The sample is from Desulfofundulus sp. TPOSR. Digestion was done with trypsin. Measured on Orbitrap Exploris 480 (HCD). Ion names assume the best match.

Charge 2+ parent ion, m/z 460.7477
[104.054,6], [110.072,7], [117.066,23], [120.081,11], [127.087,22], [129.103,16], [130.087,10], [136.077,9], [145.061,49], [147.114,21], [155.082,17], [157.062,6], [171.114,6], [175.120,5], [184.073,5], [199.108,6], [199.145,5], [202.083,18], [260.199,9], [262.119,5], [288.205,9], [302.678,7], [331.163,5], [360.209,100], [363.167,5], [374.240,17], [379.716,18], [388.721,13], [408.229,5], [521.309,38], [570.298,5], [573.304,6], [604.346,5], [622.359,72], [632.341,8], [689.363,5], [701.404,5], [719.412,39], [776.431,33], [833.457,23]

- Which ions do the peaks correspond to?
  360.209 → y6++
622.359 → y5
145.061 → b2
719.412 → y6
521.309 → y4
776.431 → y7
117.066 → a2
833.457 → y8
127.087 → GP-CO internal
147.114 → y1
379.716 → y7-H2O++
202.083 → b3
155.082 → GP internal
374.240 → y3
129.103 → y1-H2O
388.721 → y7++
120.081 → immonium F
130.087 → y1-NH3
260.199 → y2
302.678 → y5-H2O++
171.114 → PT-CO internal
199.108 → PT internal
573.304 → PTFNI internal
604.346 → y5-H2O
262.119 → FN internal
701.404 → y6-H2O
408.229 → y8-H2O++
363.167 → TFN internal
184.073 → b3-H2O

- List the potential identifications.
  SGGPTFNIK (99%)

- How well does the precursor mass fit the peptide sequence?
  That is an error of +4.9 ppm, since the calculated m/z is 460.7454.

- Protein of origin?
  Formate--tetrahydrofolate ligase (fhs, A0A1M6DXT7, Desulfofundulus thermosubterraneus), residues 105 to 113.

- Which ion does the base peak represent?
  m/z 360.209 is identified as y6++, representing the last 6 residues (PTFNIK), charge 2+.

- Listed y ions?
  y1, y2, y3, y4, y5, y6, y7 and y8.